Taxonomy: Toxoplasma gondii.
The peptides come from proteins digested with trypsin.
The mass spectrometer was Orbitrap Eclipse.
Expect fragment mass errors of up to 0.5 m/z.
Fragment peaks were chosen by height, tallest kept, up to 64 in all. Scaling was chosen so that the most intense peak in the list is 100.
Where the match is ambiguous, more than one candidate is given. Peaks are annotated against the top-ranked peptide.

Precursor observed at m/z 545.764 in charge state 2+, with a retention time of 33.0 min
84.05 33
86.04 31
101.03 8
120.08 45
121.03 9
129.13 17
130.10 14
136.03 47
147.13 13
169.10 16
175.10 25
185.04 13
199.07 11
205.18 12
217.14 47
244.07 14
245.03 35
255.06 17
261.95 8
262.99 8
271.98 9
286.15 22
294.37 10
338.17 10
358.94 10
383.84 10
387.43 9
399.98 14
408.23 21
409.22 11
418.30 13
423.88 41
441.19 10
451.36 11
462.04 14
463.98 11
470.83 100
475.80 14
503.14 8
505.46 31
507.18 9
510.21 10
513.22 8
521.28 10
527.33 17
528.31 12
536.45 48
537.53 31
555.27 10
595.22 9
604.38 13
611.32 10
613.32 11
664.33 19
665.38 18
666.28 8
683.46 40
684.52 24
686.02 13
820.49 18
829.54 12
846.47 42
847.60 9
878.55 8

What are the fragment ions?
147.13 = y1 +K; 294.37 = y2 +F; 536.45 = y4 +KN; 683.46 = y5 +F; 846.47 = y6 +Y; 423.88 = y6(2+); 245.03 = b2 +DE; 555.27 = b4 +YF; 129.13 = y1-H2O; 217.14 = a2; 408.23 = b3 or y3; 120.08 = imm(F); 136.03 = imm(Y); 684.52 = y5 M+1; 847.60 = y6 M+1

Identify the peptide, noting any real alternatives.
DEYFKNFK
P(correct): 99%

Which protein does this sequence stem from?
Transmembrane protein (TGME49_286530, S8GGP9), residues 167 to 174.